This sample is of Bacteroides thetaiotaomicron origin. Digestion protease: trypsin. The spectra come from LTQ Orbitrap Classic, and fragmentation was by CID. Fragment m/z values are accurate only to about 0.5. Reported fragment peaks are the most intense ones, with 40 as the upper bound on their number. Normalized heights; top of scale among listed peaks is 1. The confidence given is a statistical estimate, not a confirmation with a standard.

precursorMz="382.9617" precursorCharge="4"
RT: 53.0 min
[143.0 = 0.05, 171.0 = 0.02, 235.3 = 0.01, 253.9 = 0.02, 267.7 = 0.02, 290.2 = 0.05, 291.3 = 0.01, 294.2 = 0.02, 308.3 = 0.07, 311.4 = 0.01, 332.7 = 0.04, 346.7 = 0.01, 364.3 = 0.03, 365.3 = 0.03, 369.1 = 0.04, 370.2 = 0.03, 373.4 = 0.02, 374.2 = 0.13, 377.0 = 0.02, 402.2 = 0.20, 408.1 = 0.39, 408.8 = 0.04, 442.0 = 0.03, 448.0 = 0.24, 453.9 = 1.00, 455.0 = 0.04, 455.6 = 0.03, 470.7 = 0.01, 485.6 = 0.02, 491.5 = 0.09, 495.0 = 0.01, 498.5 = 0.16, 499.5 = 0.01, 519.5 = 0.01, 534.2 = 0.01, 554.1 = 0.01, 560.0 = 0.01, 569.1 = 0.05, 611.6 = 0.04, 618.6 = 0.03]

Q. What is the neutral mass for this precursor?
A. Multiplying (m/z − 1.00728) by 4 gives a neutral mass of 1527.818 Da.

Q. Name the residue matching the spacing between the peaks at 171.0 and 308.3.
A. It works out to 137.3, which fits histidine (H) (residue mass 137.1).

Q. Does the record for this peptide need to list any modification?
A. None to report.

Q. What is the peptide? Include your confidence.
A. GLHPESYRPVVFK - near certain

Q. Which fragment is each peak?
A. b2 (171.0), b3-H2O (290.2), b3 (308.3), y6^2 (373.4), y10^3 (408.1), y11-H2O^3 or y11-NH3^3 (448.0), y11^3 (453.9), y12^3 (491.5), y8^2 (498.5), y10^2 (611.6)

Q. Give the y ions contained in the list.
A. y6, y8, y10, y11 and y12.

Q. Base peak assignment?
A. You are looking at y11^3 at m/z 453.9, which corresponds to the last 11 residues (HPESYRPVVFK), charge 3+.

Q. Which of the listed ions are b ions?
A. b2 and b3.

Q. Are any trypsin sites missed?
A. There are none.